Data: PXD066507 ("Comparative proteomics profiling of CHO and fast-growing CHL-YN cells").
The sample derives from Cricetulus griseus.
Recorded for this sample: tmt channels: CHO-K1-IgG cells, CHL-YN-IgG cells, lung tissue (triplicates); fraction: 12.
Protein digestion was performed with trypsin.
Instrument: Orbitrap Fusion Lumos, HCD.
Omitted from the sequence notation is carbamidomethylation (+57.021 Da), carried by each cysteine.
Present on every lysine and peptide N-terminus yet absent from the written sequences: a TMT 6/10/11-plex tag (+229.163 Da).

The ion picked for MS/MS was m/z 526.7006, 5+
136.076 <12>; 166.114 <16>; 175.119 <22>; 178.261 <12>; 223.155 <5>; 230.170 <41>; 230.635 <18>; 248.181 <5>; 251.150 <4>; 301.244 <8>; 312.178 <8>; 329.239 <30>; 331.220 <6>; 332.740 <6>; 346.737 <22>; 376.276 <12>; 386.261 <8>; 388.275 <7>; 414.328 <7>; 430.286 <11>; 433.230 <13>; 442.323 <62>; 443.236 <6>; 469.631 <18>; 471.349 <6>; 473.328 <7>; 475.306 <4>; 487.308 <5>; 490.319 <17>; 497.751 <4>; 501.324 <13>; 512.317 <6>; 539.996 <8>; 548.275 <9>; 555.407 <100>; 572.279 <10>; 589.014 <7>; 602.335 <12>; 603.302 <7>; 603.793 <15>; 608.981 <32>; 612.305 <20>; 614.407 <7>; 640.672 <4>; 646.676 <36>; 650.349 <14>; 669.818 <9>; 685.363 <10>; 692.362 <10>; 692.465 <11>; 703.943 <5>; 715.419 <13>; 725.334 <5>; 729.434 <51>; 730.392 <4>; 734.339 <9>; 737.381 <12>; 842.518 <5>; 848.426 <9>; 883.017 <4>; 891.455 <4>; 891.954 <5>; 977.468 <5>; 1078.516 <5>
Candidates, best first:
1. VILHLKEDQTEYLEERR (0.99)
Modifications: only the fixed ones
Theoretical neutral mass: 2628.4641 Da
Mass error: +1.0 ppm
Matched intensity: 76%
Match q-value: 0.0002
Precursor neutral mass: 2628.467 Da
Residues the ladder does not order: Y12-E14
Fragment matches:
immonium Y: 136.076
y(2)++: 166.114
y(1): 175.119
internal LH-CO: 223.155
tag ion: 230.170
y(3)++: 230.635
internal LH: 251.150
a(1): 301.244
b(1): 329.239
y(2): 331.220
b(4)++: 346.737
b(6)+++: 388.275
a(2): 414.328
y(6)++: 433.230
b(2): 442.323
y(3)-NH3: 443.236
b(8)+++: 469.631
internal LK: 471.349
internal KE: 487.308
y(7)++: 497.751
b(9)+++: 512.317
y(8)++: 548.275
b(3): 555.407
y(4)-NH3: 572.279
b(11)+++: 589.014
internal KED: 602.335
y(9)-H2O++: 603.302
y(9)-NH3++: 603.793
y(12)+++: 608.981
y(9)++: 612.305
y(13)+++: 646.676
y(10)++: 669.818
y(5)-NH3: 685.363
y(14)+++: 692.362
b(4): 692.465
b(8)++: 703.943
internal LKED: 715.419
y(11)-H2O++: 725.334
internal KEDQ: 730.392
y(11)++: 734.339
y(6)-NH3: 848.426
b(11)++: 883.017
y(7)-NH3: 977.468
y(8)-NH3: 1078.516
Apparently also in the isolation window: ATVLDLSCNK (3+, m/z 526.97): y(1) 376.276, y(2) 490.319, b(3) 501.324, b(4) 614.407, y(3) 650.349, b(5) 729.434, y(4) 737.381, b(6) 842.518